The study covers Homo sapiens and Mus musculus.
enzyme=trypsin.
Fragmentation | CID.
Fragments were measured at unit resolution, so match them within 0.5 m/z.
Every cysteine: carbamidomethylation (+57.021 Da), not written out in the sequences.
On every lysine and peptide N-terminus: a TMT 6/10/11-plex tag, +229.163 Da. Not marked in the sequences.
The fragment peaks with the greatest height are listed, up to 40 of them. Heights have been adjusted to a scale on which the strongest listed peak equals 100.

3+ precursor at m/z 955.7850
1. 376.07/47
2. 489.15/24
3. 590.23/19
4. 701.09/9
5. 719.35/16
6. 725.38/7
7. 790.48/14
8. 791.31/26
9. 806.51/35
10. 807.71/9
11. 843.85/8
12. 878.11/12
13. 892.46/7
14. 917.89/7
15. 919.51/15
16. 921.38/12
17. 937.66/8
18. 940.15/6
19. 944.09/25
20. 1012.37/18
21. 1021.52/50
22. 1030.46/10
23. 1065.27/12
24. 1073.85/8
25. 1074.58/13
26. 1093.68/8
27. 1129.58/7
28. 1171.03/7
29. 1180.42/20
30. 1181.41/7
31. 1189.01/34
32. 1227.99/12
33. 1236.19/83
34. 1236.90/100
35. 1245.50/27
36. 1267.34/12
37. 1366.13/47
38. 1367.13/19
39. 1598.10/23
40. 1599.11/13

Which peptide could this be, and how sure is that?
SESQCDEDSVTMSSSSLSETLK
ID confidence: 99%

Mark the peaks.
376.07,y1
489.15,y2
590.23,y3
719.35,y4
806.51,y5
919.51,y6
1093.68,y8
1065.27,b7
1267.34,b9
1366.13,b10
1030.46,b17++
1073.85,b18++
1189.01,b20++
1245.50,b21++
725.38,b11-H2O++
921.38,b15-H2O++
1021.52,b17-H2O++
1129.58,b19-H2O++
1236.19,b21-H2O++
878.11,b14-H2O++ or b14-NH3++
1180.42,y9 or b8
807.71,y5 isotope
1367.13,b10 isotope

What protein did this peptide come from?
Hamartin (Tsc1, Q9EP53, Mus musculus), residues 1094 to 1115.

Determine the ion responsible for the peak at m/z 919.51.
The annotation at m/z 919.51 is y6, which stands for the last 6 residues (LSETLK), charge 1+.

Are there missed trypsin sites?
None.